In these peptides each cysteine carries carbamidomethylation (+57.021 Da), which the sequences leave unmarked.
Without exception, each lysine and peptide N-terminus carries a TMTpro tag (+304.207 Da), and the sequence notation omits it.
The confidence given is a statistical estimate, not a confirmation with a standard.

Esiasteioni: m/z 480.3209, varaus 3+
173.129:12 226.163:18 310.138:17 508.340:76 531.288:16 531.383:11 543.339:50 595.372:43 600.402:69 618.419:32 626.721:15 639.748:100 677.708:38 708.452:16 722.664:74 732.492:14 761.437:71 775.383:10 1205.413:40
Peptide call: IISLLSGK (0.99)
Modifications: only the fixed ones; Chemical formula: C54[13C]14H121N11[15N]4O17; Precursor mass error: -0.5 ppm; Bond coverage: 6 of 7; Protein's organism: Homo sapiens; Order not fixed by the main ion series: I1-I2
Fragment ions: 226.163 y1^2, 508.340 y2, 531.383 b2, 595.372 y3, 600.402 b3-H2O, 618.419 b3, 708.452 y4

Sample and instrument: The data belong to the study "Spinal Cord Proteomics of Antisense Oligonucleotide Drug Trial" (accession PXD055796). The biological material was derived from Homo sapiens. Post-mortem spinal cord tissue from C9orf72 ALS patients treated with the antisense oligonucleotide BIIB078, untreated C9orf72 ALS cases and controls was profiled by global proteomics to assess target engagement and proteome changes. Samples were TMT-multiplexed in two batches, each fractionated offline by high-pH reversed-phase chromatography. Recorded for this sample: run type: fraction series; material: spinal cord tissue; extract: high-pH reversed-phase peptide fraction; fraction: 62. The digesting enzyme was trypsin. Instrument and fragmentation method: Orbitrap Astral, HCD.